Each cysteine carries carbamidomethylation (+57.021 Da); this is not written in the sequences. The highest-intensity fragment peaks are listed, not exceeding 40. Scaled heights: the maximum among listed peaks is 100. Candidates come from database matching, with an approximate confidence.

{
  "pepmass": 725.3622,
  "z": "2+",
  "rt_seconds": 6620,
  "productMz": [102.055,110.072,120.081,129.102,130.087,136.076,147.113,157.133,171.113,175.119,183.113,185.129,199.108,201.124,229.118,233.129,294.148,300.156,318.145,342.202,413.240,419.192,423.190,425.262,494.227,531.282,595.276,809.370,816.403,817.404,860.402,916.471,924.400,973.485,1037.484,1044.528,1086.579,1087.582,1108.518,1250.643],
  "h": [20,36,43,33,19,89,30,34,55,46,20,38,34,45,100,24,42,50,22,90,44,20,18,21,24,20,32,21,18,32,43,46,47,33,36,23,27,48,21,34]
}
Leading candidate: LDLAIDDVTAEM[Oxidation]K 99%
Elemental formula: C61H104N14O24S; Calculated monoisotopic mass: 1448.7069 Da; Error: +2.1 ppm; Explained intensity: 52%; Backbone bonds with an ion: 10 of 12; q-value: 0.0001; Protein match: VWFA domain-containing protein (CELE_T19D12.4, O76836); Protein positions: 660-672; Protein's organism: Caenorhabditis elegans; Measured neutral mass: 1448.710 Da; Residues the ladder does not order: L1-D2, D7-V8
Assigned peaks: 102.055 immonium E | 129.102 y1-H2O | 130.087 y1-NH3 | 147.113 y1 | 201.124 a2 | 229.118 b2 | 294.148 y2 | 300.156 int. DLA | 342.202 b3 | 413.240 b4 | 423.190 y3 | 494.227 y4 | 595.276 y5 | 809.370 y7 | 860.402 y8-CH4SO | 924.400 y8 | 973.485 y9-CH4SO | 1037.484 y9 | 1044.528 y10-CH4SO | 1108.518 y10

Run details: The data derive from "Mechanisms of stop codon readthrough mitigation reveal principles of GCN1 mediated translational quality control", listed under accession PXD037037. Species listed for the study: Caenorhabditis elegans and Homo sapiens. Proteins were subjected to digestion with trypsin. Acquired on Q Exactive HF with HCD.